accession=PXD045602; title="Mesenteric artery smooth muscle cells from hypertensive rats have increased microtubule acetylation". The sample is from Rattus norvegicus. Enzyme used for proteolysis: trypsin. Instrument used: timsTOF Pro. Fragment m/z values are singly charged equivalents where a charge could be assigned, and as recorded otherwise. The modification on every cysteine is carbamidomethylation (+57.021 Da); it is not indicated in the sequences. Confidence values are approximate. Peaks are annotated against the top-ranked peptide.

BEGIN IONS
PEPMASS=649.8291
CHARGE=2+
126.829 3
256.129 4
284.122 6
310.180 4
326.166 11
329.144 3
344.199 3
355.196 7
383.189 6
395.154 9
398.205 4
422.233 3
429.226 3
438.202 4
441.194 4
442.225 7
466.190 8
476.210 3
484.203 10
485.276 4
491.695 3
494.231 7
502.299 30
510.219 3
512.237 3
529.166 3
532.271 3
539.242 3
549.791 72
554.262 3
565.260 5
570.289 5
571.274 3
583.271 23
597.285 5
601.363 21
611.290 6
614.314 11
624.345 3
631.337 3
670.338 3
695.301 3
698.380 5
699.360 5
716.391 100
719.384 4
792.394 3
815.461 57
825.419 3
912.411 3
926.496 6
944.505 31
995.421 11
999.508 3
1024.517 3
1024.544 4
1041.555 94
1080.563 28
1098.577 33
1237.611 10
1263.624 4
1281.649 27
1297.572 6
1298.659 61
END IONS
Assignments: internal EGP at 284.122 | internal DVN at 329.144 | internal GPEV at 383.189 | internal PEVD at 441.194 | b5-H2O at 466.190 | b5 at 484.203 | y4-NH3 at 485.276 | y4 at 502.299 | y10++ at 549.791 | b6-H2O at 565.260 | b6 at 583.271 | y5 at 601.363 | y11++ at 614.314 | y6-H2O at 698.380 | y6-NH3 at 699.360 | y6 at 716.391 | y7 at 815.461 | y8-H2O at 926.496 | y8 at 944.505 | y9 at 1041.555 | y10-H2O at 1080.563 | y10 at 1098.577 | precursor at 1298.659
Match: AEGPEVDVNLQK [0.99]
PTMs: none
Calculated mass: 1297.6514 Da
Precursor error: -6.0 ppm
Matched intensity: 75%
Bonds covered: 8 of 11
Protein match: AHNAK nucleoprotein (Ahnak, A0ABK0LFP9)
Position in protein: 1674-1685
Observed mass: 1297.644 Da